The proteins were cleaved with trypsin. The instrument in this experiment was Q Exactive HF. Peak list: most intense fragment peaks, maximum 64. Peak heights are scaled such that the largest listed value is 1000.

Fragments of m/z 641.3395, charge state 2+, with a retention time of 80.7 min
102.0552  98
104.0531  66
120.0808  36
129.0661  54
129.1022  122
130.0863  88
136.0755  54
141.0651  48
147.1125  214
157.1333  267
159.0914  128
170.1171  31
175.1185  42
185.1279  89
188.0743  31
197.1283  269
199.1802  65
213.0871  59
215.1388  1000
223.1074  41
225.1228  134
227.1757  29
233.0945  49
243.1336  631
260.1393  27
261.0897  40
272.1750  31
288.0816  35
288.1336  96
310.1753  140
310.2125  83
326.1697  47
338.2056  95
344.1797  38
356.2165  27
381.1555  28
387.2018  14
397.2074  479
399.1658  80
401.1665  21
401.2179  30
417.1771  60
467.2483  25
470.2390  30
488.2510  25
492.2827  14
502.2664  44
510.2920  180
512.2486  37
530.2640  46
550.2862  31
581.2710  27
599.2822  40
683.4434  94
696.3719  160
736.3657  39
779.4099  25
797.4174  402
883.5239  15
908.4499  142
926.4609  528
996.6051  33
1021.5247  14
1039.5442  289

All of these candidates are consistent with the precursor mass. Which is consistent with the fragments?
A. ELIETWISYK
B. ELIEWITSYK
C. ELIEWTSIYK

A, i.e. ELIETWISYK. How many b and y ions match? 10 for A, 8 for B and 8 for C.

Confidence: 99%
Peak annotations:
a1	102.0552
y1-H2O	129.1022
y1-NH3	130.0863
imm. Y	136.0755
y1	147.1125
imm. W	159.0914
int LI-CO	199.1802
a2	215.1388
b2-H2O	225.1228
int LI	227.1757
b2	243.1336
int TW-CO	260.1393
int TW	288.1336
y2	310.1753
int IET-H2O	326.1697
b3-H2O	338.2056
int IET	344.1797
b3	356.2165
int WIS	387.2018
y3	397.2074
int ETW-H2O	399.1658
int TWI	401.2179
int ETW	417.1771
b4-H2O	467.2483
int TWIS	488.2510
y4-H2O	492.2827
y4	510.2920
int IETW	530.2640
y5	696.3719
y6-H2O	779.4099
y6	797.4174
y7-H2O	908.4499
y7	926.4609
y8-H2O	1021.5247
y8	1039.5442